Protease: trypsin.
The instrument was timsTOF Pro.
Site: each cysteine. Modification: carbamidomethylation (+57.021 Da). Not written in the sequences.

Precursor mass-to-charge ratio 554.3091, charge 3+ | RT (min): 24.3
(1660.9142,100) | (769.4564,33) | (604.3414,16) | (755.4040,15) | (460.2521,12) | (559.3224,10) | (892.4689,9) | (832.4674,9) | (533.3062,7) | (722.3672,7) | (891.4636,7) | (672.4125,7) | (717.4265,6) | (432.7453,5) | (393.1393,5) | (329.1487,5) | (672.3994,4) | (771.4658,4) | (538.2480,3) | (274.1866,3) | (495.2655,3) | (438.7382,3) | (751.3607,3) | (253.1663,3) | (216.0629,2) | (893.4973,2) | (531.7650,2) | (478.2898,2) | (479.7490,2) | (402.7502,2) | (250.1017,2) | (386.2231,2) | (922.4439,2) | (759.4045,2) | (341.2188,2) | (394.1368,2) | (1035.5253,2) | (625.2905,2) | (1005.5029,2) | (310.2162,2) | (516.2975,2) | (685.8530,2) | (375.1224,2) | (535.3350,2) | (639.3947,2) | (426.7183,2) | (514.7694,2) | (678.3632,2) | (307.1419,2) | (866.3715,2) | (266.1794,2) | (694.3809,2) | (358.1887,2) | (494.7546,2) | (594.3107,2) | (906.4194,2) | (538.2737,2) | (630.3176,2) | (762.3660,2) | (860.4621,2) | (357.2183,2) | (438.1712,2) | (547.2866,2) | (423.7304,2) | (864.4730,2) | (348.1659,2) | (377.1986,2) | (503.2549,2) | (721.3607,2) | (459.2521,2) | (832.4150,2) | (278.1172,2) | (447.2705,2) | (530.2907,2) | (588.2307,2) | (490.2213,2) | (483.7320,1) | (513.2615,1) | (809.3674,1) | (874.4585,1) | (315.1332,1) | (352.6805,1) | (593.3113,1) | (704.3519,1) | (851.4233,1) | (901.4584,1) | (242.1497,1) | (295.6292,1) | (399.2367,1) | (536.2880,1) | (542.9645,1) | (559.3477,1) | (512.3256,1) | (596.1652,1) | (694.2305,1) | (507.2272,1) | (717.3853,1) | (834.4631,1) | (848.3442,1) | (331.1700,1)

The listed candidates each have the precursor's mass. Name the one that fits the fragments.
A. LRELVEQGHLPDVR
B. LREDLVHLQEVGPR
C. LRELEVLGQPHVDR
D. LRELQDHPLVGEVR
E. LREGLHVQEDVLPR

D, LRELQDHPLVGEVR. Matches (b and y ions) = 4 for A, 1 for B, 2 for C, 11 for D and 1 for E.

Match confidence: confident, 99%
Assignments: 253.1663: b2-NH3 | 274.1866: y2 | 310.2162: PLV internal | 399.2367: b3 | 447.2705: HPLV internal | 460.2521: y4 | 495.2655: b8(2+) | 512.3256: b4 | 559.3224: y5 | 672.3994: y6 | 685.8530: b12-NH3(2+) | 694.3809: b12(2+) | 755.4040: b6 | 769.4564: y7 | 864.4730: a7 | 874.4585: b7-H2O | 892.4689: b7 | 1660.9142: precursor
Likely also present: NYDLAGTTVR [z=2] - 278.1172: b2 | 393.1393: b3 | 533.3062: y5 | 604.3414: y6 | 717.4265: y7